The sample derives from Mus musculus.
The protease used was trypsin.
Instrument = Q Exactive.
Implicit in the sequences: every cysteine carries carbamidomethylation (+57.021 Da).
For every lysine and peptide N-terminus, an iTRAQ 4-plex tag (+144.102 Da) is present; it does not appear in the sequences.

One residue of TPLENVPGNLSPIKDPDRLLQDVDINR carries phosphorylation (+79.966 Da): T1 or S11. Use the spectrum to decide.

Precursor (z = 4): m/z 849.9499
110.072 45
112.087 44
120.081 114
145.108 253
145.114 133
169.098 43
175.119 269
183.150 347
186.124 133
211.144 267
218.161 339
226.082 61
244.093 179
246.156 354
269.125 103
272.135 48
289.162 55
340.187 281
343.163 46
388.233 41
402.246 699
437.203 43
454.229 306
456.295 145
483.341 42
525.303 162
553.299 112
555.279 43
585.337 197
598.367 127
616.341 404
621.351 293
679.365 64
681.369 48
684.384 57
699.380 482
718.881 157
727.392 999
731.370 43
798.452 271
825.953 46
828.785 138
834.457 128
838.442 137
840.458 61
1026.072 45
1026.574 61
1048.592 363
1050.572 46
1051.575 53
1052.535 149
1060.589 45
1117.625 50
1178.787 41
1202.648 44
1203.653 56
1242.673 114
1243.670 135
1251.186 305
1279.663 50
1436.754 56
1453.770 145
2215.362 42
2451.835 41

Evidence: b_1 at 246.156, b_5 at 699.380 and b_6 at 798.452. Fits S11. Does not fit T1. Assigned site S11: TPLENVPGNLS[Phospho]PIKDPDRLLQDVDINR.

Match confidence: secure, 99%
Ion assignments:
175.12,y_1
289.16,y_2
402.25,y_3
616.34,y_5
731.37,y_6
621.35,y_10^2+
1453.77,y_12
727.39,y_12^2+
1026.07,y_16^2+
684.38,y_16^3+
246.16,b_1
456.30,b_3
585.34,b_4
699.38,b_5
798.45,b_6
272.14,y_2-NH3
1436.75,y_12-NH3
718.88,y_12-NH3^2+
1060.59,y_17-H3PO4^2+
1202.65,y_20-H3PO4^2+
1251.19,y_21-H3PO4^2+
681.37,b_5-H2O
218.16,a_1
183.15,int PL-CO
211.14,int PL
226.08,int EN-H2O
244.09,int EN
269.13,int PGN
340.19,int PLE
343.16,int ENV
388.23,int KD
454.23,int PLEN
483.34,int PIK
553.30,int PLENV
598.37,int PIKD
112.09,immonium R-NH3
145.11,tag ion
1026.57,y_16^2+ M+1